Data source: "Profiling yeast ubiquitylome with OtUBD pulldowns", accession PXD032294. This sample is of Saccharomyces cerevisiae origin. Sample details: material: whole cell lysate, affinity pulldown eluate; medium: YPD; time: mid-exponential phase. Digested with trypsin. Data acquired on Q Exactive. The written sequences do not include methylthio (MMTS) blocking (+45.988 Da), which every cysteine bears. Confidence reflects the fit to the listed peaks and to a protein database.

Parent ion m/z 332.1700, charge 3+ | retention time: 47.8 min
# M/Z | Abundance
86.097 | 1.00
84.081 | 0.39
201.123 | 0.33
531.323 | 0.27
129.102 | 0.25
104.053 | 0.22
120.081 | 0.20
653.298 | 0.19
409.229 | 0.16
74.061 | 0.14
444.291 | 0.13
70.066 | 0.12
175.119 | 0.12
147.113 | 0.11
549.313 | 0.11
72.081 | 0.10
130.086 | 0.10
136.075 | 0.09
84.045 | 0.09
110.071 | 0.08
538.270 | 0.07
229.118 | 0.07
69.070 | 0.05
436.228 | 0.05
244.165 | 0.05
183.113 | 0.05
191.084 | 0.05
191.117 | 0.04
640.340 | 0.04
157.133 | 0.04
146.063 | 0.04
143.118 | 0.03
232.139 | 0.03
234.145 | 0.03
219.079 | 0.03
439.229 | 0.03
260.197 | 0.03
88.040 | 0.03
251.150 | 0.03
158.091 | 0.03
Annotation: 70.066 immonium P, 84.045 immonium E-H2O, 86.097 immonium L/I, 88.040 immonium D, 110.071 immonium H, 158.091 y1-NH3, 175.119 y1, 201.123 a2, 229.118 b2, 409.229 y3, 538.270 y4, 653.298 y5
First choice: IDIDEPHR (99%)
Modified residues: none
Elemental formula: C42H67N13O15
Calculated mass: 993.4880 Da
Intensity explained: 45%
Bond coverage: 5 of 7
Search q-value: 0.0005
Protein's organism: Saccharomyces cerevisiae